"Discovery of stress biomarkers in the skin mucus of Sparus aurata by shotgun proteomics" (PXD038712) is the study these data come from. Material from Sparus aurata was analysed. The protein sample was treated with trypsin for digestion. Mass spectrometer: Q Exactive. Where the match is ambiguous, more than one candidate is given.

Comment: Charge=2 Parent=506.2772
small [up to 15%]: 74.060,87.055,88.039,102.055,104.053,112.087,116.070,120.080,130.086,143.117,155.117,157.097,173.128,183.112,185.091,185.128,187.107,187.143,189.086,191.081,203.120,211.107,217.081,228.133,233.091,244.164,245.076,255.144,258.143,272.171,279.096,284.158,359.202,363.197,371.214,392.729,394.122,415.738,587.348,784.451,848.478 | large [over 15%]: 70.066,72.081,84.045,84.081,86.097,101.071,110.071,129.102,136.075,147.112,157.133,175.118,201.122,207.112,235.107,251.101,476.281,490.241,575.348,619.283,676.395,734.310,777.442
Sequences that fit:
1. YATTVITSR | secure, 99%
Chemical formula: C44H74N12O15; Calculated mass: 1010.5397 Da; Mass error: +0.2 ppm; Explained intensity: 40%; Bond coverage: 7 of 8; Protein match: Inter-alpha-trypsin inhibitor heavy chain 3b, tandem duplicate 2 (itih3b.2, A0A671YDN4); Location: 42-50; Species: Sparus aurata; Measured neutral mass: 1010.540 Da
Annotation: [(175.118, "y1"), (363.197, "y3"), (476.281, "y4"), (575.348, "y5"), (676.395, "y6"), (777.442, "y7"), (848.478, "y8"), (235.107, "b2"), (415.738, "y8-H2O²⁺"), (207.112, "a2"), (72.081, "imm V"), (74.060, "imm T"), (86.097, "imm L/I"), (112.087, "imm R-NH3"), (136.075, "imm Y")]
Apparently also in the isolation window: DYDEMSPR/2 at m/z 506.71, with y2 272.171, b2 279.096, y3 359.202, b3 394.122, y4 490.241, y5 619.283, y6 734.310